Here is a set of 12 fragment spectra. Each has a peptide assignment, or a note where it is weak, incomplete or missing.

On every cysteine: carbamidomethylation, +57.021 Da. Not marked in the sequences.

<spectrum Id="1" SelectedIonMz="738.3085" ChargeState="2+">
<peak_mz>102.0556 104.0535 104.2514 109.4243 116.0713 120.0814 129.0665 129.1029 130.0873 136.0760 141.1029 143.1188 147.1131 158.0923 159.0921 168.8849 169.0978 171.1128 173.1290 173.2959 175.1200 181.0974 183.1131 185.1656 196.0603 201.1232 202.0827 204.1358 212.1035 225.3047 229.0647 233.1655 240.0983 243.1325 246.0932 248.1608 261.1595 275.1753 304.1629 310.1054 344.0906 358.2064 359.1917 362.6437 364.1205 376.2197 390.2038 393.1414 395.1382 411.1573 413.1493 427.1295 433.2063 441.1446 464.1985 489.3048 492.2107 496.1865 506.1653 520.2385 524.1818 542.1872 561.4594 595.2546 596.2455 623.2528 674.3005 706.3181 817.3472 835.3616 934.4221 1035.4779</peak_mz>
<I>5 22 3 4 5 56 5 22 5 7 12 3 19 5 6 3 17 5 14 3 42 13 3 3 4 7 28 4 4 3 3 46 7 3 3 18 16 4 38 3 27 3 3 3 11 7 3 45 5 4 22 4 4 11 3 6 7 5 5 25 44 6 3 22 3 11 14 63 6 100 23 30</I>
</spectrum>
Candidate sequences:
1. MD(-h2o)DPTVEWSEER (prob. 0.75)
2. MDD(-h2o)PTVEWSEER (prob. 0.15)
Labelled peaks under the best match: y1 at 175.1200, y2 at 304.1629, y3 at 433.2063, y4 at 520.2385, y5 at 706.3181, y6 at 835.3616, y7 at 934.4221, y8 at 1035.4779, b2 at 229.0647, b3 at 344.0906, b4 at 441.1446, y1-NH3 at 158.0923, y6-H2O at 817.3472, b5-H2O at 524.1818, b6-H2O at 623.2528, a4 at 413.1493, internal-TV-CO at 173.1290, internal-TV-H2O at 183.1131, internal-TV at 201.1232, internal-D(-h2o)DP at 310.1054, E immonium at 102.0556, M immonium at 104.0535, W immonium at 159.0921

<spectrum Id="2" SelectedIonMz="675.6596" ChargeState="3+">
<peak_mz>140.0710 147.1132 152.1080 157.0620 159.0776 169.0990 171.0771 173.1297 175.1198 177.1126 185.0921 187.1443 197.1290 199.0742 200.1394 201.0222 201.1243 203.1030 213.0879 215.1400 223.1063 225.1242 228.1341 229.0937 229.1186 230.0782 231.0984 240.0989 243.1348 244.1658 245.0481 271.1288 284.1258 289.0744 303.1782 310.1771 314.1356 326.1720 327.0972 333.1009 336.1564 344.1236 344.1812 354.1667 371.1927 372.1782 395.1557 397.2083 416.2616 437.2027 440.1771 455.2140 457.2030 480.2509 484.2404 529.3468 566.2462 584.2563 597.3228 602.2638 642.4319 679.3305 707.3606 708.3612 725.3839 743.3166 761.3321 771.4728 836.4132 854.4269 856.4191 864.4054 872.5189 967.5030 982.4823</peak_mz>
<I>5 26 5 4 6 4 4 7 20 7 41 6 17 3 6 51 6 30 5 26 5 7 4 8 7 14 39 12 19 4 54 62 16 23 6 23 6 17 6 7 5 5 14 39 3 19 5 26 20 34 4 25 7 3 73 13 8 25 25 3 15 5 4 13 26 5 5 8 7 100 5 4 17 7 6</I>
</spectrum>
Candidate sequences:
1. (fo)-ELTTEIDNNIEQISSYK (prob. 0.70)
2. ELTT(fo)EIDNNIEQISSYK (prob. 0.15)
3. ELT(fo)TEIDNNIEQISSYK (prob. 0.05)
Labelled peaks under the best match: y1 at 147.1132, y2 at 310.1771, y3 at 397.2083, y4 at 484.2404, y5 at 597.3228, y6 at 725.3839, y7 at 854.4269, y8 at 967.5030, b2 at 271.1288, b3 at 372.1782, b5 at 602.2638, y6-NH3 at 708.3612, y7-H2O at 836.4132, b3-H2O at 354.1667, b4-H2O at 455.2140, b5-H2O at 584.2563, a2 at 243.1348, a3 at 344.1812, internal-IS-CO at 173.1297, internal-TT-H2O at 185.0921, internal-LT-CO at 187.1443, internal-LT-H2O at 197.1290, internal-NI-CO at 200.1394, internal-IS at 201.1243, internal-TT at 203.1030, internal-TE-H2O at 213.0879, internal-LT at 215.1400, internal-NI at 228.1341, internal-NN at 229.0937, internal-ID at 229.1186, internal-DN at 230.0782, internal-TE at 231.0984, internal-IEQ at 371.1927, internal-IDNN at 457.2030

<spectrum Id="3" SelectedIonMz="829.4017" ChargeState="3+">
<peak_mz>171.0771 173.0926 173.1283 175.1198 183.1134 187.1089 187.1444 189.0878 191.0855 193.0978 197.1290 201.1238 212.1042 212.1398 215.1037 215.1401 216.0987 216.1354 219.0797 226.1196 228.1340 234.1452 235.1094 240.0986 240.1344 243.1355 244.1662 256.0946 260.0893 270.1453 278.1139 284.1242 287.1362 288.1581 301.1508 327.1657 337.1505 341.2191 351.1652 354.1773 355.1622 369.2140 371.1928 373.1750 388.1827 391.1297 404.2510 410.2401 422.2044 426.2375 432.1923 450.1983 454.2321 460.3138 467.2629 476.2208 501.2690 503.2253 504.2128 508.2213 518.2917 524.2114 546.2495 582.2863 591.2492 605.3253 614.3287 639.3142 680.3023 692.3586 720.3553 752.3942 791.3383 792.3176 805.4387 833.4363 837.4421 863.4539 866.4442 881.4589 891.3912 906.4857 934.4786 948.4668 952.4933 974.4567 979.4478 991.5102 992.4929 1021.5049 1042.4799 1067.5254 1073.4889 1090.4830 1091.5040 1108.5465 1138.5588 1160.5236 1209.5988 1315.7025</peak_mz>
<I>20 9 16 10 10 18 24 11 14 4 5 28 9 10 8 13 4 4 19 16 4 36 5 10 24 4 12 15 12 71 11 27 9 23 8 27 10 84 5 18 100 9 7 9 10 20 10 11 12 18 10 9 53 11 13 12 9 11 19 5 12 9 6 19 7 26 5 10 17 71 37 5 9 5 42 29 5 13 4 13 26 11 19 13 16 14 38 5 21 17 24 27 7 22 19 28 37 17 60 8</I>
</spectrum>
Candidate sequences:
1. MSGDLSSNVTVSVTSSTIS(fo)SNVASK (prob. 0.35)
2. MSGDLSSNVTVSVTSS(fo)TISSNVASK (prob. 0.30)
3. MSGDLSSNVTVSVTSST(fo)ISSNVASK (prob. 0.20)
4. none of these (prob. 0.15)
Labelled peaks under the best match: y2 at 234.1452, y4 at 404.2510, y5 at 518.2917, y6 at 605.3253, y7 at 720.3553, y8 at 833.4363, y9 at 934.4786, y10 at 1021.5049, y11 at 1108.5465, y12 at 1209.5988, b2 at 219.0797, b4 at 391.1297, b5 at 504.2128, b6 at 591.2492, b8 at 792.3176, b9 at 891.3912, b11 at 1091.5040, y2-H2O at 216.1354, y3-NH3 at 288.1581, y5-NH3 at 501.2690, b11-H2O at 1073.4889, b12-H2O at 1160.5236, a2 at 191.0855, a5 at 476.2208, internal-SGD at 260.0893, internal-SNV at 301.1508, internal-SGDL at 373.1750, internal-SSNV at 388.1827

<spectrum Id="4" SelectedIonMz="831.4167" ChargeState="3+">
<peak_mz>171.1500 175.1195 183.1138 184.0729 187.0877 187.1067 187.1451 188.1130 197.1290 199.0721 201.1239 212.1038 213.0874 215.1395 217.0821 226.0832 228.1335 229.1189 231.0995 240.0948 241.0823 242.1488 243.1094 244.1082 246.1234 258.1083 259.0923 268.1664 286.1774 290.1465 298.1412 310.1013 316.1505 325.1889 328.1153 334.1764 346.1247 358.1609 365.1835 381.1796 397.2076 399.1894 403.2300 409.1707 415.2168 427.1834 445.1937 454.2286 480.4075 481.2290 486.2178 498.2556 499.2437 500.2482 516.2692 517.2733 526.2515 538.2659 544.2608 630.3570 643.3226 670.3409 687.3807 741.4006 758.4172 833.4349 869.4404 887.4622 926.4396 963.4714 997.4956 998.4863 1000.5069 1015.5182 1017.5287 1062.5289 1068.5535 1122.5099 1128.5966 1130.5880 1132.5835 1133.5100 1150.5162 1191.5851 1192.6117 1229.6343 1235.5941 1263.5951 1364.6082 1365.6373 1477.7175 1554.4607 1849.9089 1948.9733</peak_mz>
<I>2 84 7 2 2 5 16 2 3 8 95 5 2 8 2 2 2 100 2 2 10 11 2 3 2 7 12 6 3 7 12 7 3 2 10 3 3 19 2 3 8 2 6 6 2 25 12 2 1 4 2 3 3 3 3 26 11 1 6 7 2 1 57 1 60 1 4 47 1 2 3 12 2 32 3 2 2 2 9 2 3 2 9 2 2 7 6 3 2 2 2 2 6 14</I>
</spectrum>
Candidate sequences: none found

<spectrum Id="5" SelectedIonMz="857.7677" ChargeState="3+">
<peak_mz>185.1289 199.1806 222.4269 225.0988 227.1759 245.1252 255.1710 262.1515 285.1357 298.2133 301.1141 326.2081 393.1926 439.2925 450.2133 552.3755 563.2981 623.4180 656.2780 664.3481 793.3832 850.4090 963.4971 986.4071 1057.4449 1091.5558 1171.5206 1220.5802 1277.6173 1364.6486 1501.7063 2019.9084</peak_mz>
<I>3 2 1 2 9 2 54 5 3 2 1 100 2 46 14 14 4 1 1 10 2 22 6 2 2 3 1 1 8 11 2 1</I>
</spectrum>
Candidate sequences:
1. (fo)-LIALLANGEFHSGEQLGETLGMSR (prob. 0.90)
Chemical formula: C111H179N31O37S
Residues whose order the peaks leave open: L1-I2, N7-F10, G13-E14, S23-R24
Labelled peaks: y2 at 262.1515, y3 at 393.1926, y4 at 450.2133, y5 at 563.2981, y6 at 664.3481, y7 at 793.3832, y8 at 850.4090, y9 at 963.4971, y10 at 1091.5558, y12 at 1277.6173, y13 at 1364.6486, y14 at 1501.7063, y19 at 2019.9084, b2 at 255.1710, b3 at 326.2081, b4 at 439.2925, b5 at 552.3755, b6 at 623.4180, y2-NH3 at 245.1252, a2 at 227.1759, a3 at 298.2133, internal-IA at 185.1289, internal-HS at 225.0988, internal-FH at 285.1357, internal-NGE at 301.1141

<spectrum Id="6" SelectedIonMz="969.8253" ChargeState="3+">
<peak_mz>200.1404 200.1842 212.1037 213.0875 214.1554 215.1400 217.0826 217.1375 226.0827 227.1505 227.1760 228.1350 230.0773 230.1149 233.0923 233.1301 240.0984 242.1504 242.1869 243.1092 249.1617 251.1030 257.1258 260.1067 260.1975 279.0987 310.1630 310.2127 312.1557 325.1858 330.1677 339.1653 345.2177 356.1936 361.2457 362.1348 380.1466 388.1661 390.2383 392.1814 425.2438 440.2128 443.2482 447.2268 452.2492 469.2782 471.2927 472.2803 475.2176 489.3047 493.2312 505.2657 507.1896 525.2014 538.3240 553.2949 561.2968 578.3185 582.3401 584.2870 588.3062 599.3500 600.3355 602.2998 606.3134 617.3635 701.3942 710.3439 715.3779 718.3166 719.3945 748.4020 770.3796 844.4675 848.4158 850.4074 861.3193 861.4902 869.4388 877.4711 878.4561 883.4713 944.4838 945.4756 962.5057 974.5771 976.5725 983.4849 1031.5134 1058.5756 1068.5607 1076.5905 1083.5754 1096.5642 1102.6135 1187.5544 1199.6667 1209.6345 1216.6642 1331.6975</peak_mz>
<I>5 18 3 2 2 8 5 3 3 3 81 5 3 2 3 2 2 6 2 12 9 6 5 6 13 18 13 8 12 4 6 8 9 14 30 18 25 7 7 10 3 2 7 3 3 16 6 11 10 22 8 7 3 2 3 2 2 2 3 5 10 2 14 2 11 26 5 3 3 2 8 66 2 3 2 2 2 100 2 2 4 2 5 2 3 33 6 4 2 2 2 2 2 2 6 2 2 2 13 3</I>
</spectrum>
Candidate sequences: no peptide assigned

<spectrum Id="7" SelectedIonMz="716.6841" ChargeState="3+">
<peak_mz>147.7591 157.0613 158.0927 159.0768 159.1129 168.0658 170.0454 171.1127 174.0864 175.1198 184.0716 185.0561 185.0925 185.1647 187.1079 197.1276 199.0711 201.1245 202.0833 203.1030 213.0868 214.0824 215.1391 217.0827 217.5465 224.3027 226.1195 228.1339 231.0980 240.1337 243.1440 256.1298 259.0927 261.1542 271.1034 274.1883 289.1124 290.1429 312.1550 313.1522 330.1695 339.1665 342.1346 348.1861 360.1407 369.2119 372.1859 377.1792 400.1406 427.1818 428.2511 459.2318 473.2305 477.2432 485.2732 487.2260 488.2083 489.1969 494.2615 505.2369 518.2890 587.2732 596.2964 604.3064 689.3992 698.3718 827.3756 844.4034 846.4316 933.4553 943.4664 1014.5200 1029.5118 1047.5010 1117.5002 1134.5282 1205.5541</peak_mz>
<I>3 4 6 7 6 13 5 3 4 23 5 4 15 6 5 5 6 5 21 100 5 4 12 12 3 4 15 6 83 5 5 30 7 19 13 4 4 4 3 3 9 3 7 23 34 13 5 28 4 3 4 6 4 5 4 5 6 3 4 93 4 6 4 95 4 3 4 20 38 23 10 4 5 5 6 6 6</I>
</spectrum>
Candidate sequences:
1. TEELNKEVASNSELVQSS(fo)R (prob. 0.65)
2. TEELNKEVASNSELVQS(fo)SR (prob. 0.20)
Labelled peaks under the best match: y1 at 175.1198, y2 at 290.1429, y3 at 377.1792, y4 at 505.2369, y5 at 604.3064, y7 at 846.4316, y8 at 933.4553, y9 at 1047.5010, y10 at 1134.5282, y11 at 1205.5541, b2 at 231.0980, b3 at 360.1407, b4 at 473.2305, b5 at 587.2732, b7 at 844.4034, b8 at 943.4664, b9 at 1014.5200, y1-NH3 at 158.0927, y4-H2O at 487.2260, y4-NH3 at 488.2083, y9-H2O at 1029.5118, y10-NH3 at 1117.5002, b2-H2O at 213.0868, b3-H2O at 342.1346, b7-NH3 at 827.3756, a2 at 203.1030, internal-AS at 159.0768, internal-VA at 171.1127, internal-SN-CO at 174.0864, internal-SN-H2O at 184.0716, internal-SE-H2O at 199.0711, internal-SN at 202.0833, internal-SE at 217.0827, internal-LN at 228.1339, internal-NK at 243.1440, internal-EE at 259.0927, internal-SNS-H2O at 271.1034, internal-SNS at 289.1124, internal-NKE at 372.1859, internal-KEVA at 428.2511, internal-ELNK at 485.2732

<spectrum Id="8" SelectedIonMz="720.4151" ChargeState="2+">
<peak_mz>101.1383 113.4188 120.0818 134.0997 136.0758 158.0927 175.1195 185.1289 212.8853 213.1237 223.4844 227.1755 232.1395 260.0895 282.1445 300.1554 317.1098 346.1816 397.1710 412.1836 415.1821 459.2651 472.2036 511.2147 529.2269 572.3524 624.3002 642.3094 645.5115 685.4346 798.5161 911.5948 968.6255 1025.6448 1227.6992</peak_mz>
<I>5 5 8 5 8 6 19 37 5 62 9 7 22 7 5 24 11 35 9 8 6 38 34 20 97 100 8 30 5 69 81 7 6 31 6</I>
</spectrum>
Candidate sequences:
1. (fo)-ALSDGGLLILLNGR (prob. 0.90)
Chemical formula: C63H110N18O20
Residues whose order the peaks leave open: A1-L2
Labelled peaks: y1 at 175.1195, y2 at 232.1395, y3 at 346.1816, y4 at 459.2651, y5 at 572.3524, y6 at 685.4346, y7 at 798.5161, y8 at 911.5948, y9 at 968.6255, y10 at 1025.6448, y12 at 1227.6992, b2 at 213.1237, b3 at 300.1554, b4 at 415.1821, b5 at 472.2036, b6 at 529.2269, b7 at 642.3094, y1-NH3 at 158.0927, b3-H2O at 282.1445, b4-H2O at 397.1710, b6-H2O at 511.2147, b7-H2O at 624.3002, a2 at 185.1289, internal-LL at 227.1755, internal-SDG at 260.0895, internal-SDGG at 317.1098

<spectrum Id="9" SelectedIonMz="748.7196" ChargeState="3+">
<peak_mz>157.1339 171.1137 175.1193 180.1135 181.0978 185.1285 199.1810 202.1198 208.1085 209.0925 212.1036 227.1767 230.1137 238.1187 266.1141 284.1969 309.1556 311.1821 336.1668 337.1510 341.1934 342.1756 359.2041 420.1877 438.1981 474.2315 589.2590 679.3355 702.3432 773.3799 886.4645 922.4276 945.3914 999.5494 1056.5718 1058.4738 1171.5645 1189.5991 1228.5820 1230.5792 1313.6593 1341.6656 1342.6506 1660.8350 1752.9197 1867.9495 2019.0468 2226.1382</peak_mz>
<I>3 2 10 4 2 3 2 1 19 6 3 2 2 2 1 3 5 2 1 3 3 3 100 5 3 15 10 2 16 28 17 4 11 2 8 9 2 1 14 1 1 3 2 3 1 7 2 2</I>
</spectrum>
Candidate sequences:
1. QPGATLEAGDILGILALDDPSR + a sodium ion in place of a proton (+21.982 Da) (site open) (prob. 0.40)
2. none of these (prob. 0.60)
Labelled peaks: y1 at 175.1193, y3 at 359.2041, y4 at 474.2315, y5 at 589.2590, y6 at 702.3432, y7 at 773.3799, y8 at 886.4645, y9 at 999.5494, y10 at 1056.5718, y20 at 2019.0468, y3-H2O at 341.1934, y3-NH3 at 342.1756, b2-H2O at 208.1085, b2-NH3 at 209.0925, b3-NH3 at 266.1141, b4-H2O at 336.1668, b4-NH3 at 337.1510, b5-NH3 at 438.1981, b7-H2O at 679.3355, b10-NH3 at 945.3914, b11-NH3 at 1058.4738, b12-NH3 at 1171.5645, b13-NH3 at 1228.5820, b14-NH3 at 1341.6656, b18-H2O at 1752.9197, b19-H2O at 1867.9495, internal-LA-CO at 157.1339, internal-LG at 171.1137, internal-LA at 185.1285, internal-IL-CO at 199.1810, internal-GAT-H2O at 212.1036, internal-IL at 227.1767, internal-GAT at 230.1137, internal-ILG at 284.1969

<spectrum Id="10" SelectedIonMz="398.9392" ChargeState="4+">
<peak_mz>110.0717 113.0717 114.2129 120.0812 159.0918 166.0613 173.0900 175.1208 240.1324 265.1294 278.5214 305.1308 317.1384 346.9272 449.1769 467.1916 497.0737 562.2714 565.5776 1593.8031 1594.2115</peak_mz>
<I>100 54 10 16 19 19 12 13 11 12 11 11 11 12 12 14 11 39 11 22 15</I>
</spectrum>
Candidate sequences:
1. (fo)-HVSDVAAWHHSYR (prob. 0.40)
2. none of these (prob. 0.60)
Labelled peaks: y1 at 175.1208, y4 at 562.2714, b1 at 166.0613, b2 at 265.1294, b4 at 467.1916, b4-H2O at 449.1769, H immonium at 110.0717, W immonium at 159.0918

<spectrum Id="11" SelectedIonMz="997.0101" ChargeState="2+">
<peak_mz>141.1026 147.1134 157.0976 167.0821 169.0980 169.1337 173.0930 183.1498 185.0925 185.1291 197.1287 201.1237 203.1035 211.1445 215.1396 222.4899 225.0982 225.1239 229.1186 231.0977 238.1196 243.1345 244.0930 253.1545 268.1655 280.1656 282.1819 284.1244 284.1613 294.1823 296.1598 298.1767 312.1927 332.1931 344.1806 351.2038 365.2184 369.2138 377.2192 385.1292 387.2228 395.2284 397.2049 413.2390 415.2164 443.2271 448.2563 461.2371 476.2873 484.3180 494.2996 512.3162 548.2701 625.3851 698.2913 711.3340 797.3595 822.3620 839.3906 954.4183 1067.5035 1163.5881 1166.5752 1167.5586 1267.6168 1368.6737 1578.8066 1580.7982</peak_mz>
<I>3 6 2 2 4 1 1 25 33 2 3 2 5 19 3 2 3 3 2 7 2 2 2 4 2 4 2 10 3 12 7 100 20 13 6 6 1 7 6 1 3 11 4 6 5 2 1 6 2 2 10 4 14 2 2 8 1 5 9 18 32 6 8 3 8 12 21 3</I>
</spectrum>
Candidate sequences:
1. (fo)-TTLAPLTTVIDQYSEGQK (prob. 0.30)
2. none of these (prob. 0.70)
Labelled peaks: y1 at 147.1134, y3 at 332.1931, y4 at 461.2371, y5 at 548.2701, y6 at 711.3340, y7 at 839.3906, y8 at 954.4183, y9 at 1067.5035, y10 at 1166.5752, y11 at 1267.6168, y12 at 1368.6737, y14 at 1578.8066, b2 at 231.0977, b3 at 344.1806, b4 at 415.2164, y4-H2O at 443.2271, y7-NH3 at 822.3620, b4-H2O at 397.2049, a2 at 203.1035, a4 at 387.2228, internal-LAP at 282.1819, internal-PLT-H2O at 294.1823, internal-PLT at 312.1927, internal-PLTT at 413.2390

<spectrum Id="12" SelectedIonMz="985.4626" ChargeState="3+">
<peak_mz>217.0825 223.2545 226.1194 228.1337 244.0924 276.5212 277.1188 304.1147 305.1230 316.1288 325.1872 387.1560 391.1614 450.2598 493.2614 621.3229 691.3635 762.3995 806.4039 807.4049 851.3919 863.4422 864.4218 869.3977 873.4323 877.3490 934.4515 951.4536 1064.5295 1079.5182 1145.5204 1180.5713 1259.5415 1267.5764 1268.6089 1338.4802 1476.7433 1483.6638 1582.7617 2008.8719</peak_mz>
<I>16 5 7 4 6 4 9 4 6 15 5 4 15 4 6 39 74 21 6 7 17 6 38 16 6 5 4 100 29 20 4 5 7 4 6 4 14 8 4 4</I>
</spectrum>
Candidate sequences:
1. EGDDKPQVFENIVSESTS(fo)TTAPTSSATK (prob. 0.25)
2. EGDDKPQVFENIVSESTST(fo)TAPTSSATK (prob. 0.15)
3. none of these (prob. 0.60)
Labelled peaks under the best match: y5 at 493.2614, y7 at 691.3635, y8 at 762.3995, y9 at 863.4422, y11 at 1079.5182, y12 at 1180.5713, y13 at 1267.5764, y15 at 1483.6638, y16 at 1582.7617, b8 at 869.3977, b10 at 1145.5204, b11 at 1259.5415, b8-H2O at 851.3919, internal-SES at 304.1147, internal-PQV at 325.1872, internal-FEN at 391.1614

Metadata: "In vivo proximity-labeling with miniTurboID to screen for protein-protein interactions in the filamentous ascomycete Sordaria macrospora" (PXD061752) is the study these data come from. The biological material was derived from Sordaria macrospora. Protease for the digest: trypsin. MS used: Q Exactive HF. The software merged each recognised isotope cluster into one peak at charge 1.